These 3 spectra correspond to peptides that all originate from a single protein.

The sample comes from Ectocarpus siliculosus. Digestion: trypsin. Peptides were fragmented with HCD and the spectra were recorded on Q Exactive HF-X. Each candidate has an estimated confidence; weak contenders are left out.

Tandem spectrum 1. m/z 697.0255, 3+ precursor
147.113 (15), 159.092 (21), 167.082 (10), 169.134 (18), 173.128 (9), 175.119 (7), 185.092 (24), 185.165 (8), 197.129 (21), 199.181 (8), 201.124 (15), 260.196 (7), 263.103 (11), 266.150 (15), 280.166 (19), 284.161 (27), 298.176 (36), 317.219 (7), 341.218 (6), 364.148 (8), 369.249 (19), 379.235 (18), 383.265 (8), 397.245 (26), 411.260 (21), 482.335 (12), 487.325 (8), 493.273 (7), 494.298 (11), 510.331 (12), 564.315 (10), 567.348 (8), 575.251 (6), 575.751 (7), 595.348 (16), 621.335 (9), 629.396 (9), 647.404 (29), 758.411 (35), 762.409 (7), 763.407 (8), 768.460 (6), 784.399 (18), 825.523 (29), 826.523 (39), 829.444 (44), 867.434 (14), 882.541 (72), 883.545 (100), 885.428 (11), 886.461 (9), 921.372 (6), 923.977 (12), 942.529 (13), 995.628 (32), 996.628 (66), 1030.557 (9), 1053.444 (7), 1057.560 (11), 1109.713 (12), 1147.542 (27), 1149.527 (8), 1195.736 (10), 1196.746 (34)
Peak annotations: y1 +K at 147.11, y2 +L at 260.20, y4 +SF at 494.30, y5 +T at 595.35, y5(2+) at 298.18, y6 +Y at 758.41, y7 +A at 829.44, y8 +I at 942.53, y9 +D at 1057.56, b4 at 493.27, b5 +A at 564.32, b6 +G at 621.34, b7 +Y at 784.40, b10 +TFD at 1147.54, b8-H2O at 867.43, a2 at 199.18, internal-TFD at 364.15
Possible identities: {"LIHEAGYTFDIAYTSFLK": "almost certain"}

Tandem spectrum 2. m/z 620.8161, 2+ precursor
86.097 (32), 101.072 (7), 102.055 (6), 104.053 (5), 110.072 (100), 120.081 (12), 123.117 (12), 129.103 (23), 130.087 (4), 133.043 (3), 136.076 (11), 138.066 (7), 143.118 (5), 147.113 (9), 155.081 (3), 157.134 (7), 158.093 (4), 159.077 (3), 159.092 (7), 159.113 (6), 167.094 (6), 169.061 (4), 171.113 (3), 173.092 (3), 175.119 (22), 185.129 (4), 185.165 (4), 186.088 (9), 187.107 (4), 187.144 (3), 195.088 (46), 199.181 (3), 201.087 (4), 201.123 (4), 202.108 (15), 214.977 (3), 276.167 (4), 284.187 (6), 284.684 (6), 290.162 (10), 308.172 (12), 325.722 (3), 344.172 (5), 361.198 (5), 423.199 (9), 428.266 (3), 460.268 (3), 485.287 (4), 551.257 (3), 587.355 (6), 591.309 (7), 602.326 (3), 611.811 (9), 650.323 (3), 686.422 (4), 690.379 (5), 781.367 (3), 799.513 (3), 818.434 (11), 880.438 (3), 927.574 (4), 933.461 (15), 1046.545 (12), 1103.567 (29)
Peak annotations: y1 +R at 175.12, y2 +W at 361.20, y3 +V at 460.27, y4 +M at 591.31, y5 +V at 690.38, y6 +Q at 818.43, y7 +D at 933.46, y8 +I at 1046.55, y9 +G at 1103.57, b2 +HG at 195.09, b3 +I at 308.17, b4 +D at 423.20, b5 +Q at 551.26, b6 +V at 650.32, b7 +M at 781.37, b8 +V at 880.44, y1-NH3 at 158.09, y2-NH3 at 344.17, b3-H2O at 290.16, a2 at 167.09, precursor-H2O(2+) at 611.81, internal-GI-CO at 143.12, internal-GI at 171.11, imm L/I at 86.10, imm Q at 101.07, imm M at 104.05, imm H at 110.07, imm W at 159.09
Possible identities: {"HGIDQVMVWR": "almost certain"}

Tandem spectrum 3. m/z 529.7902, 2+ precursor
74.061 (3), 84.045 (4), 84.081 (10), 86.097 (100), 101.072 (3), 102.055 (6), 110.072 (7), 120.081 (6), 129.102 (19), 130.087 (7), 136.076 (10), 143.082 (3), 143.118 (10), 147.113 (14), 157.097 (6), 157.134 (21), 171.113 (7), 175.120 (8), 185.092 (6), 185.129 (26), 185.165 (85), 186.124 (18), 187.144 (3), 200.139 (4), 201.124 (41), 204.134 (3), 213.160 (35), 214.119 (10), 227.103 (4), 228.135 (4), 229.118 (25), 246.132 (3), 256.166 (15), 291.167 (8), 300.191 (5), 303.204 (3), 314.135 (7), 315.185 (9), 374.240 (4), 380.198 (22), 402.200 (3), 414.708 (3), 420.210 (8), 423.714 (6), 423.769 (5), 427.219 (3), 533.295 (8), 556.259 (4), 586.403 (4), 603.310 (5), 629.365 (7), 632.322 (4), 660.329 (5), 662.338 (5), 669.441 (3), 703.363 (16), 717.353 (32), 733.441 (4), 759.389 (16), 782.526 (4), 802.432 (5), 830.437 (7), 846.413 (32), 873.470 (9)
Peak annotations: y1 +K at 147.11, y2 +G at 204.13, y3 +S at 291.17, y4 +E at 420.21, y5 +I at 533.30, y6 +E at 662.34, y7 +P at 759.39, y7(2+) at 380.20, y8(2+) +S at 423.71, b2 +VI at 213.16, b3 +S at 300.19, y1-H2O at 129.10, y1-NH3 at 130.09, y2-H2O at 186.12, y4-H2O at 402.20, y8-H2O(2+) at 414.71, a2 at 185.17, internal-SP-CO at 157.10, internal-SP at 185.09, internal-IS at 201.12, internal-PE at 227.10, internal-SPE at 314.14, internal-ISPE at 427.22, internal-PEIES at 556.26, imm E-H2O at 84.05, imm K-NH3 at 84.08, imm L/I at 86.10, imm E at 102.06
Possible identities: {"VISPEIESGK": "almost certain"}
Probable co-eluting peptide: DLIGGPNSGTK (2+, m/z 529.78): b2 at 229.12, y6 at 603.31, y7 at 660.33, y8 at 717.35, y9 at 830.44

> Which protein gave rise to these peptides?
Phosphoglycerate mutase (Esi_0254_0031, D8LJG3).

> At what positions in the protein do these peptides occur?
LIHEAGYTFDIAYTSFLK (73-90), HGIDQVMVWR (136-145), VISPEIESGK (197-206).

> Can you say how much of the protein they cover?
Coverage = 38/294 residues = 13%.